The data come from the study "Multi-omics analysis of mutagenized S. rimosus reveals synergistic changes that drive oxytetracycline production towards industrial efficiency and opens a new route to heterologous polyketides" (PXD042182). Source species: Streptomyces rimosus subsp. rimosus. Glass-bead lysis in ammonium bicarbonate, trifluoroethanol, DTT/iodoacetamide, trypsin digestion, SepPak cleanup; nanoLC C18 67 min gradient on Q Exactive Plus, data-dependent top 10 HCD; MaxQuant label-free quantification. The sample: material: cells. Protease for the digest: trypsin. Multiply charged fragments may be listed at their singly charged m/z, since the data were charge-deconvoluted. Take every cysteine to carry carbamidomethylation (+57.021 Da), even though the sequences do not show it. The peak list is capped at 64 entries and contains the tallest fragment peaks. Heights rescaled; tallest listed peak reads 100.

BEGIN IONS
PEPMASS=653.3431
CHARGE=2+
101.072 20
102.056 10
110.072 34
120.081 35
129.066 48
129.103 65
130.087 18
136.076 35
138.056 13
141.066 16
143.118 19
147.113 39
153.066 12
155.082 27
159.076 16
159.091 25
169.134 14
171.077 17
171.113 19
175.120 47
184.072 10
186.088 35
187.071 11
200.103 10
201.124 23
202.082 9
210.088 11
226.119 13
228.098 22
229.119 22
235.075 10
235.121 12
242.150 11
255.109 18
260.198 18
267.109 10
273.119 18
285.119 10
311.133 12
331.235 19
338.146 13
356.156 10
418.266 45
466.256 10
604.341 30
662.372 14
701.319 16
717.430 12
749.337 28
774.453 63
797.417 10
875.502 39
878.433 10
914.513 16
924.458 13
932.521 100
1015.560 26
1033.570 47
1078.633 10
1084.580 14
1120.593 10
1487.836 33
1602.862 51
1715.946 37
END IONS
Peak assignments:
101.072,a2
129.066,b2
129.103,y1-H2O
130.087,y1-NH3
141.066,int. TG-H2O
143.118,int. GL-CO
147.113,y1
159.076,int. TG
159.091,immonium W
171.113,int. GL
184.072,int. GGS-H2O
186.088,b3
202.082,int. GGS
255.109,b4-H2O
260.198,y2
273.119,b4
331.235,y3
356.156,b5-H2O
418.266,y4
604.341,y5
717.430,y6
774.453,y7
875.502,y8
914.513,y9-H2O
932.521,y9
1015.560,y10-H2O
1033.570,y10
1120.593,y11
Leading candidate: AGGSTGTGLWSALK, secure, 99%
Modified residues: none
Chemical formula: C57H92N16O19
Precursor mass error: -0.6 ppm
Intensity explained: 54%
Backbone bonds with an ion: 12 of 13
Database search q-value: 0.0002
From protein: L-cysteine desulfhydrase Cds1 (sbnA5, A0ABY3ZB60)
Neutral mass: 1304.672 Da
Order taken from the database: A1-G2